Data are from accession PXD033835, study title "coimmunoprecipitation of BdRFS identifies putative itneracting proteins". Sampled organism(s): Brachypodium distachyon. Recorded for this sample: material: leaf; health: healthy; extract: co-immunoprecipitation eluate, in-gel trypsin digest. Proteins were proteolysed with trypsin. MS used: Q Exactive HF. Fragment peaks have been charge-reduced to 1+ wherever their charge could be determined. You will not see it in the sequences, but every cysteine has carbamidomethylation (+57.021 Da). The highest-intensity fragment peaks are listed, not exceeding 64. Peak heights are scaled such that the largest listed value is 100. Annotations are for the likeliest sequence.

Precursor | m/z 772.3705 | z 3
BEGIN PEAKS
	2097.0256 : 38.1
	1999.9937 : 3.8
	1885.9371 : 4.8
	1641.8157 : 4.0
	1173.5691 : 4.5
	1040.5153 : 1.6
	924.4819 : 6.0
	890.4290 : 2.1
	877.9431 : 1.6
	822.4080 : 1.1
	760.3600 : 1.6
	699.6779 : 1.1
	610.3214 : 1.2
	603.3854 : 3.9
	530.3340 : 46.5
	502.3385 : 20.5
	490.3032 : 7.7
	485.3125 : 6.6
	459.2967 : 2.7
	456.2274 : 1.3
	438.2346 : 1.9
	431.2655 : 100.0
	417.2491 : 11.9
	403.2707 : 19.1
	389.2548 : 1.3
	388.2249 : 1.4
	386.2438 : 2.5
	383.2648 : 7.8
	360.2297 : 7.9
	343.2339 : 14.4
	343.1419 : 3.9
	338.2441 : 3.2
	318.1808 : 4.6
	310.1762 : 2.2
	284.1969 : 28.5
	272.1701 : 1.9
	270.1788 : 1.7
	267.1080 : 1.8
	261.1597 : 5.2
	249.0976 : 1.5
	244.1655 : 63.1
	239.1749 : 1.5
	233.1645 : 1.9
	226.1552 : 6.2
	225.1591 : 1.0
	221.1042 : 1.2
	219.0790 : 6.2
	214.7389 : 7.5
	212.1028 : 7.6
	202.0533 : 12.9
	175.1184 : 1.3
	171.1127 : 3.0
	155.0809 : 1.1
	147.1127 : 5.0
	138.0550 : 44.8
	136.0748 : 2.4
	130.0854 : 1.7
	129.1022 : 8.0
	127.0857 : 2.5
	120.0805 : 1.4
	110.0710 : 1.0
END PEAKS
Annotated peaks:
- 2097.0256: y19
- 129.1022: y1-H2O
- 219.0790: b2
- 924.4819: y9
- 147.1127: y1
- 1885.9371: y17
- 1641.8157: y15
- 1999.9937: y18
- 136.0748: Y immonium
- 310.1762: y2
- 438.2346: y4
- 130.0854: y1-NH3
- 877.9431: y16++
- 1040.5153: y19-NH3++
- 120.0805: F immonium
- 610.3214: y6
- 699.6779: y19+++
- 155.0809: b2-CH4SO
Plausible peptides:
1. AM[Oxidation]PNMLMFRPADGKETAGAYK: good
PTMs: oxidation on M2; Chemical formula: C100H159N27O30S3; Error: -0.5 ppm; Explained intensity: 16%; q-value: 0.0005; Taxon: Brachypodium distachyon; Residues the ladder does not order: A1-M2, M7-D12, G13-E15, T16-A17, G18-A19